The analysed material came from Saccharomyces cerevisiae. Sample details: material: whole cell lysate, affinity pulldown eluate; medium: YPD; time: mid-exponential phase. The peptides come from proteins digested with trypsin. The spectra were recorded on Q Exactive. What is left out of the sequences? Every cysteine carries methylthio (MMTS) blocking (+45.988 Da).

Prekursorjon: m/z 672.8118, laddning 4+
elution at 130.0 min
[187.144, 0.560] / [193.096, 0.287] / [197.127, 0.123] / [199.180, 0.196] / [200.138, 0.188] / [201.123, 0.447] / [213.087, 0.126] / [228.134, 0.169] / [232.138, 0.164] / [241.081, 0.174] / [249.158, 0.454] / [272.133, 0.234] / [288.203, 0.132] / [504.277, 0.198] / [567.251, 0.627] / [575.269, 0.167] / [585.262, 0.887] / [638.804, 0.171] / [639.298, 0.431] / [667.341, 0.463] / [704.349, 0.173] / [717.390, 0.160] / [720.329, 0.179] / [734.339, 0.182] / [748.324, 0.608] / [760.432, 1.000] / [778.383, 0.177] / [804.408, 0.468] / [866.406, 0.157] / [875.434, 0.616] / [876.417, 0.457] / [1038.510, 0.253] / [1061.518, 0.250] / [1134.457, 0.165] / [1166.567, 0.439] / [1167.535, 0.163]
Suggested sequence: RDPESYQEEFLQQYAHYESLR
Certainty: 99%
Calculated mass: 2687.2252 Da; Precursor error: -2.6 ppm; Share of listed intensity explained: 58%; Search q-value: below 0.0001; Protein match: Protein SDA1 (SDA1, P53313); Protein's organism: Saccharomyces cerevisiae; Order not shown by the fragments: R1-D2, P3-S5, Q7-E9, L11-Q12, E18-S19, L20-R21
What each peak is: {"y2": 288.203, "y4": 504.277, "y5": 667.341, "y6": 804.408, "y7": 875.434, "y8": 1038.510, "y9": 1166.567, "y11(2+)": 704.349, "b2": 272.133, "b5": 585.262, "b6": 748.324, "b9": 1134.457, "y9-NH3(2+)": 575.269, "y10-H2O(2+)": 638.804, "y10-NH3(2+)": 639.298, "b5-H2O": 567.251, "a6": 720.329, "int. SL": 201.123, "int. DP": 213.087}